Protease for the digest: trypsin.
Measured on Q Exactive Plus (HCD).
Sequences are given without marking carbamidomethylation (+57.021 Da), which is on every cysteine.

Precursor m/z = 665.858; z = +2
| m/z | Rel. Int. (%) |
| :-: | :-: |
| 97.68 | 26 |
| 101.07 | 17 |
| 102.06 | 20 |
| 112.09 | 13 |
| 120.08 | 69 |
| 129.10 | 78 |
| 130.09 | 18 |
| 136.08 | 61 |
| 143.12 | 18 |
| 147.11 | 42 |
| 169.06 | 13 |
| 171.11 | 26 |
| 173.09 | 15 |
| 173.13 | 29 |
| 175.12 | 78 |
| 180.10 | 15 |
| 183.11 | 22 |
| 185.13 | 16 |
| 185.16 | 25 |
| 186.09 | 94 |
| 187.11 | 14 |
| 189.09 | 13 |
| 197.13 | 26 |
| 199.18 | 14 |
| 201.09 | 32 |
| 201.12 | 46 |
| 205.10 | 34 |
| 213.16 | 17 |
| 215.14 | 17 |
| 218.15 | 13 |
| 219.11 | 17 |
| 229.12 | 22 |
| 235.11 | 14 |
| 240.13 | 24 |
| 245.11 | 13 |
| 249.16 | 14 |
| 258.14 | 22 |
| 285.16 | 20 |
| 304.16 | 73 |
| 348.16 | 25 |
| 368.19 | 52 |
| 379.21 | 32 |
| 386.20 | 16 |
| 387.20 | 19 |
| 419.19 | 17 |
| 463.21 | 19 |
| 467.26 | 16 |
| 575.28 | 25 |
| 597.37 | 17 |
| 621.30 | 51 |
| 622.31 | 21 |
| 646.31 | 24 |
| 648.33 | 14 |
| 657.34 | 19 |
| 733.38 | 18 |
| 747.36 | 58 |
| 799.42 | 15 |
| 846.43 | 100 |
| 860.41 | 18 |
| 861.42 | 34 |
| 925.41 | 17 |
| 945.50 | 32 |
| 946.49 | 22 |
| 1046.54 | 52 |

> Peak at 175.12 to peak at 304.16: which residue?
The interval measures 129.04 and matches glutamate (E), residue mass 129.04.

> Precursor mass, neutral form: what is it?
1329.701 Da, which is the difference m/z − 1.00728 multiplied by 2.

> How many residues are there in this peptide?
It has 13 residues.

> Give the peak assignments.
y1 at 175.12; y2 at 304.16; y3 at 419.19; y5 at 575.28; y6 at 646.31; y7 at 747.36; y8 at 846.43; y9 at 945.50; y10 at 1046.54; b2 at 186.09; b3 at 285.16; b4 at 386.20; b2-NH3 at 169.06; b4-H2O at 368.19; b5-H2O at 467.26; precursor-NH3^2+ at 657.34; immonium E at 102.06; immonium R-NH3 at 112.09

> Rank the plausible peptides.
ANVTVVTAGVDER
How sure: strong, 90%
Next best: none in contention

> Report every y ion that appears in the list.
y1, y2, y3, y5, y6, y7, y8, y9 and y10.

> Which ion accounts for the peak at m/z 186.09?
The signal at m/z 186.09 is annotated b2: the first 2 residues (AN), charge 1+.

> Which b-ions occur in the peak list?
b2, b3 and b4.